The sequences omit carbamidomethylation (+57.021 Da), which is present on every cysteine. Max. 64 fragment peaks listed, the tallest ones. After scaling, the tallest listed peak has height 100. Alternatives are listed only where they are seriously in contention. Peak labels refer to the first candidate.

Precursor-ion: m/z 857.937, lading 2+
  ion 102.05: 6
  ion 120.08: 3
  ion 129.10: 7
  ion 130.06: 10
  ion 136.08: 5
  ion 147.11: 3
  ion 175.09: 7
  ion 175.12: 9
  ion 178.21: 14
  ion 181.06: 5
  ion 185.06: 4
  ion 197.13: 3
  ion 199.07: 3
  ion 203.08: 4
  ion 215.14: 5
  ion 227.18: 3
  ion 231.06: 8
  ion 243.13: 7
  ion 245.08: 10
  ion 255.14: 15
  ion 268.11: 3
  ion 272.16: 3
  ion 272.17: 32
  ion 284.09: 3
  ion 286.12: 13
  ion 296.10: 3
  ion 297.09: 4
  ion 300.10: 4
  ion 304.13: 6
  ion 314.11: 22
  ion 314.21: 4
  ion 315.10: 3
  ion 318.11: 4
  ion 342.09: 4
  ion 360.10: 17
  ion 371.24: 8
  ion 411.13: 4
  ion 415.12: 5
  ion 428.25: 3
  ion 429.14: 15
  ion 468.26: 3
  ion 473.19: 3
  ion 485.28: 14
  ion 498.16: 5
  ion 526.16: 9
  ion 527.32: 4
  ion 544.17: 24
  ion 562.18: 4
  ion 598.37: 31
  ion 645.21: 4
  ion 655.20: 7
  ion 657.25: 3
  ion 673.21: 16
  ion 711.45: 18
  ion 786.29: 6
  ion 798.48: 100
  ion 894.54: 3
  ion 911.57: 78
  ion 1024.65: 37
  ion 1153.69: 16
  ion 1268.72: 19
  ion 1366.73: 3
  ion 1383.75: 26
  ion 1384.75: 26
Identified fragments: a1 102.05; y1 175.12; internal-VP 197.13; internal-EL-CO 215.14; internal-LL 227.18; internal-DD 231.06; internal-EL 243.13; internal-DE 245.08; y2-NH3 255.14; y2 272.17; a2 304.13; b2-H2O 314.11; internal-LLS 314.21; internal-W(ox)D 318.11; internal-DDE-H2O 342.09; internal-DDE 360.10; y3 371.24; internal-SILN 428.25; b3-H2O 429.14; y4-NH3 468.26; internal-DDEL 473.19; y4 485.28; b4-H2O 544.17; b4 562.18; y5 598.37; b5-H2O 673.21; y6 711.45; b6-H2O 786.29; y7 798.48; y8-NH3 894.54; y8 911.57; y9 1024.65; y10 1153.69; y11 1268.72; y12-NH3 1366.73; y12 1383.75; y12 isotope 1384.75
Ranked matches:
1) EW(ox)DDELLSILNVPR, probability 0.99
Modified residues: oxidation on W2; Theoretical neutral mass: 1713.8574 Da; Share of listed intensity explained: 81%; Bond coverage: 12 of 13

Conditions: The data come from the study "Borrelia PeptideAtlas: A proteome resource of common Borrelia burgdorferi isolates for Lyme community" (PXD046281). Sample species: Borreliella burgdorferi.